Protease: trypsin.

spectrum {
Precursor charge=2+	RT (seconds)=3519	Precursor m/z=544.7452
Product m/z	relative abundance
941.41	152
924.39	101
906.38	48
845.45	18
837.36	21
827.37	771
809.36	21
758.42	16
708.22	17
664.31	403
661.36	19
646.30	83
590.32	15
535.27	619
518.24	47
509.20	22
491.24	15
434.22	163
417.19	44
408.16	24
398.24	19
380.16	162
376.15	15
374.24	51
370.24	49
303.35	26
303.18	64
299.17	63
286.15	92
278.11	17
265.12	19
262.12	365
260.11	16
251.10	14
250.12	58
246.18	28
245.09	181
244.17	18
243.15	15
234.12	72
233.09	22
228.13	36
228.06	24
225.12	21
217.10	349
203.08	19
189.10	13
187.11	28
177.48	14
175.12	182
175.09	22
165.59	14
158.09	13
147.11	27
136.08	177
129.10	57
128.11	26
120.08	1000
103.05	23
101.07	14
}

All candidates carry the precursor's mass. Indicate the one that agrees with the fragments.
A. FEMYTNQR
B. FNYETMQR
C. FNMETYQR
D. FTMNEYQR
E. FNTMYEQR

B, i.e. FNYETMQR. Tally of matched b and y ions: 4 for A, 8 for B, 5 for C, 4 for D and 5 for E.

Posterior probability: 0.99
Assignments: 101.07 [imm. Q], 120.08 [imm. F], 136.08 [imm. Y], 158.09 [y_1-NH3], 175.12 [y_1], 233.09 [int(TM)], 234.12 [a_2], 245.09 [b_2-NH3], 250.12 [int(NY-CO)], 260.11 [int(MQ)], 262.12 [b_2], 278.11 [int(NY)], 286.15 [y_2-NH3], 303.18 [y_2], 408.16 [b_3-NH3], 417.19 [y_3-NH3], 434.22 [y_3], 518.24 [y_4-NH3], 535.27 [y_4], 646.30 [y_5-H2O], 664.31 [y_5], 809.36 [y_6-H2O], 827.37 [y_6], 924.39 [y_7-NH3], 941.41 [y_7]